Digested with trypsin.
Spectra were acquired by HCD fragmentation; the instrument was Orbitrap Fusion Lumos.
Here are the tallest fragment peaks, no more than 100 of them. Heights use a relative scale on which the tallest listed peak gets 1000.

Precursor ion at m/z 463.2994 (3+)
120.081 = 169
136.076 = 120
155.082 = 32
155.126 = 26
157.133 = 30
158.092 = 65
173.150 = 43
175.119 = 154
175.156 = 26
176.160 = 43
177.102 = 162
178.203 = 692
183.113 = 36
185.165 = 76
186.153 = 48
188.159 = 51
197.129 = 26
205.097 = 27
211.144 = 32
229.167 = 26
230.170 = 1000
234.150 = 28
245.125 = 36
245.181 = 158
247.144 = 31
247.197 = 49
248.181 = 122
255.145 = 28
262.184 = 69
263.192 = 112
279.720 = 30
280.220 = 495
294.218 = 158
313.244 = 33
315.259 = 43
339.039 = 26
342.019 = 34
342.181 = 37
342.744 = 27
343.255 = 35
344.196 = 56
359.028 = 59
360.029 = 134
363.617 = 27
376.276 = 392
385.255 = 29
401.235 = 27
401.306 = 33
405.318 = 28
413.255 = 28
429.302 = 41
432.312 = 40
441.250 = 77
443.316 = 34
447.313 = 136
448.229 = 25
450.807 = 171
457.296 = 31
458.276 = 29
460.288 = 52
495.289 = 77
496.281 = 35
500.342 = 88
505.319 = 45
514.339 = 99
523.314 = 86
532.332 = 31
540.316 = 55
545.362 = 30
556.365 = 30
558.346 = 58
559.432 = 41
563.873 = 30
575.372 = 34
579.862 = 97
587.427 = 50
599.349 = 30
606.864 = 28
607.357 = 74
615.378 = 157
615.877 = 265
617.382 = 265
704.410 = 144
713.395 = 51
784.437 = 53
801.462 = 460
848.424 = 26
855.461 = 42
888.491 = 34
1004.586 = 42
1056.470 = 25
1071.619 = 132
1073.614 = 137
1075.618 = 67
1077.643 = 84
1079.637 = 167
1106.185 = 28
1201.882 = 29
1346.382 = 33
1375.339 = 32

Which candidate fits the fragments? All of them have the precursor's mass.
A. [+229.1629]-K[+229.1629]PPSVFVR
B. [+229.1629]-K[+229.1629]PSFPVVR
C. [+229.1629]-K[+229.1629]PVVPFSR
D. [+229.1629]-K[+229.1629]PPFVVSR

D ([+229.1629]-K[+229.1629]PPFVVSR). The counts of b and y ions that match are 8 for A, 8 for B, 8 for C and 11 for D.

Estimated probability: 99%
Peak assignments:
| m/z | ion |
|---|---|
| 120.081 | immonium F |
| 158.092 | y1-17 |
| 175.119 | y1 |
| 230.170 | whole tag |
| 245.125 | y2-17 |
| 294.218 | b1^2 |
| 342.744 | b2^2 |
| 344.196 | y3-17 |
| 401.235 | y7^2 |
| 457.296 | prec-18^3 |
| 460.288 | y4 |
| 514.339 | b5^2 |
| 559.432 | a1 |
| 563.873 | b6^2 |
| 587.427 | b1 |
| 607.357 | y5 |
| 704.410 | y6 |
| 784.437 | y7-17 |
| 801.462 | y7 |